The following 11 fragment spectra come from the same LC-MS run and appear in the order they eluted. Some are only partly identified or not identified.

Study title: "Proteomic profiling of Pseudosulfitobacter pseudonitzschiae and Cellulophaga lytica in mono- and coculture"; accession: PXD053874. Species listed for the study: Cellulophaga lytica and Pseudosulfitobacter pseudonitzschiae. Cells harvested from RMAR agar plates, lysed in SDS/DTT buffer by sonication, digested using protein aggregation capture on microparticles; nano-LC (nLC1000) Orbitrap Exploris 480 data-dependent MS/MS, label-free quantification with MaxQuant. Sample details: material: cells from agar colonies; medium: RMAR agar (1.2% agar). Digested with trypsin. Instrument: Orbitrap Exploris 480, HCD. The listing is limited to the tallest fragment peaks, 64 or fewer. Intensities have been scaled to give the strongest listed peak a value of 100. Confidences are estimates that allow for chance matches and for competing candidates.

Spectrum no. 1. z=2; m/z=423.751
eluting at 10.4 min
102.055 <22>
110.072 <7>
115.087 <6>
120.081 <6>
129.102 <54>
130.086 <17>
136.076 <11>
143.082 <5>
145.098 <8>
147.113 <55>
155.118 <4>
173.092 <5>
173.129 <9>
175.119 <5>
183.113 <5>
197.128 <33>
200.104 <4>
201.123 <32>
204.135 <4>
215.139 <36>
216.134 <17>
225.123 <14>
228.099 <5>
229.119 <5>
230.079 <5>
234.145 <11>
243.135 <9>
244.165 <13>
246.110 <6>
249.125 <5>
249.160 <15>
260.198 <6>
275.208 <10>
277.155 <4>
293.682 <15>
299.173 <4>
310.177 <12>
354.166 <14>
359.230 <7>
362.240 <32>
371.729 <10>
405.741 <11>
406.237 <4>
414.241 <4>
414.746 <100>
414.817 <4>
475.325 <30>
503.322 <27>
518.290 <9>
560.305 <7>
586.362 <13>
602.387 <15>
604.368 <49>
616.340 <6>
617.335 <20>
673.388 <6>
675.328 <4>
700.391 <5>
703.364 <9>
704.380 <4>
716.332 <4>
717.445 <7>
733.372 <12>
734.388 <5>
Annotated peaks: 147.113 y1 +K, 275.208 y2 +K, 362.240 y3 +S, 475.325 y4 +L, 604.368 y5 +E, 717.445 y6 +L, 359.230 y6^2, 243.135 b2 +EL, 700.391 b6, 129.102 y1-H2O, 130.086 y1-NH3, 586.362 y5-H2O, 293.682 y5-H2O^2, 225.123 b2-H2O, 354.166 b3-H2O, 102.055 a1, 215.139 a2, 414.746 prec-H2O^2, 173.129 int(LS-CO), 183.113 int(LS-H2O), 201.123 int(LS), 216.134 int(SK)
Assignment: ELELSKK
Certainty: highly likely
Modified residues: none
Calculated mass: 845.4858 Da
Bonds covered: 6 of 6
From protein: GntR family transcriptional regulator (Celly_2688, F0RAE2)
Precursor neutral mass: 845.487 Da

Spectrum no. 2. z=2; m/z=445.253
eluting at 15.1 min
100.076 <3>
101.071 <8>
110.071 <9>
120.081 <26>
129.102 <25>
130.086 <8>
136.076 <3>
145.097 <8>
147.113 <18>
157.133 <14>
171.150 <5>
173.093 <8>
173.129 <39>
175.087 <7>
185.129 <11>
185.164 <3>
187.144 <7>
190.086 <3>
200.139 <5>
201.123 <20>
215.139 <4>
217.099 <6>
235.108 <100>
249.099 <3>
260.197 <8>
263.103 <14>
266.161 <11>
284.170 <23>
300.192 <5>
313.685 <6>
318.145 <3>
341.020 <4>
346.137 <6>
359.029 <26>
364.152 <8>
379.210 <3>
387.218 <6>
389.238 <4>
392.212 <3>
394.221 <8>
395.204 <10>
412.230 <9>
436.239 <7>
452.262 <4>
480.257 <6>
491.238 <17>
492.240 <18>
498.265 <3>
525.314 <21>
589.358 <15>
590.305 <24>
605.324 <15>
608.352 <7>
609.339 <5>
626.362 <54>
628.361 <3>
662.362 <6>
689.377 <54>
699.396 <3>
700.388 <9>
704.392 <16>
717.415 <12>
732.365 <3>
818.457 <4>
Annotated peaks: 147.113 y1 +K, 260.197 y2 +I, 389.238 y3 +E, 589.358 y5 +SL, 717.415 y6 +Q, 818.457 y7 +T, 173.093 b2 +AT, 129.102 y1-H2O, 130.086 y1-NH3, 699.396 y6-H2O, 700.388 y6-NH3, 145.097 a2, 436.239 prec-H2O^2, 101.071 imm Q
Assignment: ATQSLEIK
Certainty: highly likely
Modified residues: none
Calculated mass: 888.4916 Da
Bonds covered: 6 of 7
Precursor neutral mass: 888.491 Da
Another precursor seems to contribute: DFTLQHK, charge 2, m/z 444.73; its peaks: 263.103 b2, 284.170 y2, 364.152 b3, 412.230 y3, 525.314 y4, 626.362 y5

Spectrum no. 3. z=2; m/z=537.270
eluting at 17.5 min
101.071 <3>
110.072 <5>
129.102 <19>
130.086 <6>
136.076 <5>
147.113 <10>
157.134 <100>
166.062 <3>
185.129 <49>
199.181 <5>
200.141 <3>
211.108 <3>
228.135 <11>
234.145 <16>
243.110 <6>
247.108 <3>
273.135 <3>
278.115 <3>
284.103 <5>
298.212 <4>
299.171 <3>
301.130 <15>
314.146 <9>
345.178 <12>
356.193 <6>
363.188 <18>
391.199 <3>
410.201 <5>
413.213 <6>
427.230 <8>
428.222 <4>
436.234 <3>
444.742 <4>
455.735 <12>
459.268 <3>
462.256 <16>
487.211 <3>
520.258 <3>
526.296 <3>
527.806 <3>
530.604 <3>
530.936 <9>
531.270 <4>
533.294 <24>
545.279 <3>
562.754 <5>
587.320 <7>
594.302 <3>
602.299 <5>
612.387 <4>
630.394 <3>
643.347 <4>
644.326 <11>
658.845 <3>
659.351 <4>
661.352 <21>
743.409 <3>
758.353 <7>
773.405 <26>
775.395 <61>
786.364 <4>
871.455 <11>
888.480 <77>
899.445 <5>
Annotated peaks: 459.268 y4, 773.405 y6 +WQ, 455.735 y7^2 +H, 301.130 b2 +YH, 487.211 b3 +W, 273.135 a2, 101.071 imm Q, 110.072 imm H, 136.076 imm Y
Assignment: YHWQGNIR
Certainty: more likely than not
Precursor neutral mass: 1072.525 Da
Another precursor seems to contribute: AILNQAVESK, charge 2, m/z 536.80; its peaks: 147.113 y1, 185.129 b2, 234.145 y2, 298.212 b3, 363.188 y3, 462.256 y4, 533.294 y5, 661.352 y6, 775.395 y7, 888.480 y8

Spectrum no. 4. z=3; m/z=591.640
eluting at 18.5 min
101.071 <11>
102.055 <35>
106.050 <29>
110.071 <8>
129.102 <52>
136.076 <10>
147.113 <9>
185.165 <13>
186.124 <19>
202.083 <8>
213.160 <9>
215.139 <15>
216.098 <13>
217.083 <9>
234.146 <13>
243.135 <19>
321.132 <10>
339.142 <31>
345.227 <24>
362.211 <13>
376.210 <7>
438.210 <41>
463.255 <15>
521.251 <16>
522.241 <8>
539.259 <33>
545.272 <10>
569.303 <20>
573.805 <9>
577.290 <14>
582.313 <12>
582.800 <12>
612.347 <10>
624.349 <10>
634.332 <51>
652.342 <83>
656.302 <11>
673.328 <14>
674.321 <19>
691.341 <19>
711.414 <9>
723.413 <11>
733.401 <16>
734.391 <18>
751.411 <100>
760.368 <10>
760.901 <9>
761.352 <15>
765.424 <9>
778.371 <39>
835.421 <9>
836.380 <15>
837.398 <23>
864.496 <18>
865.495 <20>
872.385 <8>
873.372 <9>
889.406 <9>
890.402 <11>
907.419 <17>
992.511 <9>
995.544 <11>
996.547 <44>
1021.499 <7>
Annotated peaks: -
Assignment: none found
Precursor neutral mass: 1771.898 Da
A peptide near this m/z would explain some peaks: SNHVTLVLESNNKTQS, charge 3, m/z 590.97; its peaks: 106.050 y1, 202.083 b2, 339.142 b3, 438.210 b4, 539.259 b5, 577.290 y5, 652.342 b6, 691.341 y6, 751.411 b7, 778.371 y7, 864.496 b8

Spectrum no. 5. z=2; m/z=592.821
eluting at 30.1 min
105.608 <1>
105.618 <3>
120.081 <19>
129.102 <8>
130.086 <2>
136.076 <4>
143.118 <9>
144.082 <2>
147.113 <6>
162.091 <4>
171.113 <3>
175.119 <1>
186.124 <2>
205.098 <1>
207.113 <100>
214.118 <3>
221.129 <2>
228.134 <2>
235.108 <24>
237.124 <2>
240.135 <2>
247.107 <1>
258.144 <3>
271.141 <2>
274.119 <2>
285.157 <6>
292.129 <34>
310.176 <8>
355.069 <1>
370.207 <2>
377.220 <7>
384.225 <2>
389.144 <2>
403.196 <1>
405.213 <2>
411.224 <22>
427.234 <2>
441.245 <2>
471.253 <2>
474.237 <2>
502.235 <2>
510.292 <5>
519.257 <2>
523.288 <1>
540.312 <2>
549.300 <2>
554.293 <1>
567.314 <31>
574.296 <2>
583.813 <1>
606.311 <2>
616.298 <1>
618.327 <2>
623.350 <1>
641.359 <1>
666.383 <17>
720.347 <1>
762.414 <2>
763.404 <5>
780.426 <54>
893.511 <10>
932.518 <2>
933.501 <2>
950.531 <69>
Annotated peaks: -
Assignment: no confident match
Precursor neutral mass: 1183.627 Da

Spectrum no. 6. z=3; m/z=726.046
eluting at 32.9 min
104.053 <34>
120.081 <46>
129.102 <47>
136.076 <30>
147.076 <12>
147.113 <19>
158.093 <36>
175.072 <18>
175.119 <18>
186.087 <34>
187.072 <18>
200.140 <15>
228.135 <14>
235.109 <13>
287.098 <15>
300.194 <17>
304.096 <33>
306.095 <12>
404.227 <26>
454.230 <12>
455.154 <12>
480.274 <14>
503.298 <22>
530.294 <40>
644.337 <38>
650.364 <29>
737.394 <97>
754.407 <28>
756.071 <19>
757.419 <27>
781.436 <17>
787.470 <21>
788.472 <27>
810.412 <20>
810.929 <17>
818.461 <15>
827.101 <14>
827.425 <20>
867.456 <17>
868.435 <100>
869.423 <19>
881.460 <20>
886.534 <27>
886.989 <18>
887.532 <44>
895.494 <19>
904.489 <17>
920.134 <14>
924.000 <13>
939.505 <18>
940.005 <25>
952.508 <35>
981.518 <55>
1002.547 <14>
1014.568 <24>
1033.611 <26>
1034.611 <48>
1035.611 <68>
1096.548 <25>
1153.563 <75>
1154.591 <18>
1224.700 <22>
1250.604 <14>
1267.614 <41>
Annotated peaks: -
Assignment: unidentified
Precursor neutral mass: 2175.116 Da

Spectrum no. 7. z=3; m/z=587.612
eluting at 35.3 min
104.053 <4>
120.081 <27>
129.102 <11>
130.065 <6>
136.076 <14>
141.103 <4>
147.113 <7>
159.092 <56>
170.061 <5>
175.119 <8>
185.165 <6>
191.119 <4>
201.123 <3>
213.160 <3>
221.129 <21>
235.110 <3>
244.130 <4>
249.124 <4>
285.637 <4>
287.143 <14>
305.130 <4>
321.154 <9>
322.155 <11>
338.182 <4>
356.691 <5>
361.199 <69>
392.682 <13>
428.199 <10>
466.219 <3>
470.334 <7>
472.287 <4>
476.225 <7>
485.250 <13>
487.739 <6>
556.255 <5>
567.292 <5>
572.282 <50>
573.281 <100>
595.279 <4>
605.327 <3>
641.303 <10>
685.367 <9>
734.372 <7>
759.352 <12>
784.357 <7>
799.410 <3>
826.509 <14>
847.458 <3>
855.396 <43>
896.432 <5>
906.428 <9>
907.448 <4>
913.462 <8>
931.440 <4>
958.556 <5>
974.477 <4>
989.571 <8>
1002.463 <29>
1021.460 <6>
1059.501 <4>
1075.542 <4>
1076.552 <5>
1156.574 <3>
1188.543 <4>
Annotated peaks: 175.119 y1 +R, 361.199 y2 +W, 476.225 y3 +D, 573.281 y4 +P, 287.143 y4^2, 931.440 b9, 466.219 b9^2, 1188.543 b12 +DAA, 556.255 y4-NH3, 201.123 a2, 159.092 imm W
Assignment: DISDAVKDSDAAPDWR
Certainty: about even
Precursor neutral mass: 1759.814 Da

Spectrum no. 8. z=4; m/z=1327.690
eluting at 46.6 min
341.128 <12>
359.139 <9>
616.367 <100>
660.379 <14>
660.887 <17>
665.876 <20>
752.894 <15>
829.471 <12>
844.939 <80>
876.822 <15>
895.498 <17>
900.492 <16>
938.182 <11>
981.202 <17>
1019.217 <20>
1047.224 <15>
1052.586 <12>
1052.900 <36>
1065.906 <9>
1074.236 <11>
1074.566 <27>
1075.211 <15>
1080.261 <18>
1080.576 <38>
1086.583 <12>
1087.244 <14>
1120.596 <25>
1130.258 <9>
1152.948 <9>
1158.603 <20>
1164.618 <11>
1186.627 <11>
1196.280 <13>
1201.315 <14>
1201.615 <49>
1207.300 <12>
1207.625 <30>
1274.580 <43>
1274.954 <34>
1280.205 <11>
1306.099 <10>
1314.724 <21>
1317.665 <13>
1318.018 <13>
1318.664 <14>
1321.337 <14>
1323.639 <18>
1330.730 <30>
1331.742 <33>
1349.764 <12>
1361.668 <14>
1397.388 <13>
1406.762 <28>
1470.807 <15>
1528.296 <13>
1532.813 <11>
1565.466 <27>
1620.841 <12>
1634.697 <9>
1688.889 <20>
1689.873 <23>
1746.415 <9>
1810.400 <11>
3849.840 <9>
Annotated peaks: -
Assignment: no confident match
Precursor neutral mass: 5306.731 Da

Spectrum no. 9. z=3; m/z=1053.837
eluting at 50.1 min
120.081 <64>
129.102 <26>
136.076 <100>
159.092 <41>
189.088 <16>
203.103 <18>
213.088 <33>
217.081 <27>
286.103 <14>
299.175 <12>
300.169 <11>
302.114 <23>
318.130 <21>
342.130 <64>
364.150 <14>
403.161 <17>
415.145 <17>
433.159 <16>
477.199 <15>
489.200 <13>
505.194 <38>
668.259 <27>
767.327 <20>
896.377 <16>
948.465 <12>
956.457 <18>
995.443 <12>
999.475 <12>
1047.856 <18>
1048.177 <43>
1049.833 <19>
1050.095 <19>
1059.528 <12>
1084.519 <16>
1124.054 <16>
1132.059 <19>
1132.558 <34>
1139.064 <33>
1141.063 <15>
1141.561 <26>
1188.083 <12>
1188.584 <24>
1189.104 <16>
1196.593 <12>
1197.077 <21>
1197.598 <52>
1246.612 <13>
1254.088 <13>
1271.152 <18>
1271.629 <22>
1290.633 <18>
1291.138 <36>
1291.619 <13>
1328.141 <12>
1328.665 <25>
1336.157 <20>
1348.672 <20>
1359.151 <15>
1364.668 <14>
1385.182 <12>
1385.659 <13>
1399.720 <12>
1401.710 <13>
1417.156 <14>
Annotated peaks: -
Assignment: no confident match
Precursor neutral mass: 3158.489 Da

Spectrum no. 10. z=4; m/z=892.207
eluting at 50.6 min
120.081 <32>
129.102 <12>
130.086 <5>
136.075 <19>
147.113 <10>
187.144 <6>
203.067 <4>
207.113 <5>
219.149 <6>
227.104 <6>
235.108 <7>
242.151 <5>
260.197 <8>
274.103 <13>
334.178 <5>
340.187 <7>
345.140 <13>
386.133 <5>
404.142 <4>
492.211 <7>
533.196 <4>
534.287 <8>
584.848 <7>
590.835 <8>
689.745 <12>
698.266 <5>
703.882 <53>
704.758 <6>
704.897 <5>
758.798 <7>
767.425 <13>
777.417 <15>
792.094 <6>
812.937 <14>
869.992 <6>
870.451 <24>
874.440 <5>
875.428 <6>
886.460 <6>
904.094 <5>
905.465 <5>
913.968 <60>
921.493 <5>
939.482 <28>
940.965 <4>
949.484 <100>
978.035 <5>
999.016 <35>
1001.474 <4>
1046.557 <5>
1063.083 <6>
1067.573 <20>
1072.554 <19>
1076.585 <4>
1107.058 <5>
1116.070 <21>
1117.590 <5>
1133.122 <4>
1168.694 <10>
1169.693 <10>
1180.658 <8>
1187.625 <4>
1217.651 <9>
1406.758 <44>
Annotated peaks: -
Assignment: unidentified
Precursor neutral mass: 3564.799 Da

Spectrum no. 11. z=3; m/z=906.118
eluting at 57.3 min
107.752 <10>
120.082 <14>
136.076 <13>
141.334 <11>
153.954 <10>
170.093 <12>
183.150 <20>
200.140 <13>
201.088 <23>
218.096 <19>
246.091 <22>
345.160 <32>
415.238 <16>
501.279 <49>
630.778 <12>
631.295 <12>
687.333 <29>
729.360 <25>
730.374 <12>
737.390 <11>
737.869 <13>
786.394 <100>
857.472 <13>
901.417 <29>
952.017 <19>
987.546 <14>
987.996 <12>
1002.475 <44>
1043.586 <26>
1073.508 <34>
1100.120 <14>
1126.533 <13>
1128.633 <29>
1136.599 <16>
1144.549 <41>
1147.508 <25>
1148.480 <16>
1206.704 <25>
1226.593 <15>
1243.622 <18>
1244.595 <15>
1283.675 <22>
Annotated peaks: -
Assignment: not identified
Precursor neutral mass: 2715.332 Da
A peptide near this m/z would explain some peaks: NMVTGAAQMDGAILVVAATDGPMPQTR, charge 3, m/z 905.78; its peaks: 246.091 b2, 345.160 b3, 501.279 y4, 786.394 y7, 901.417 y8, 1073.508 y10, 1144.549 y11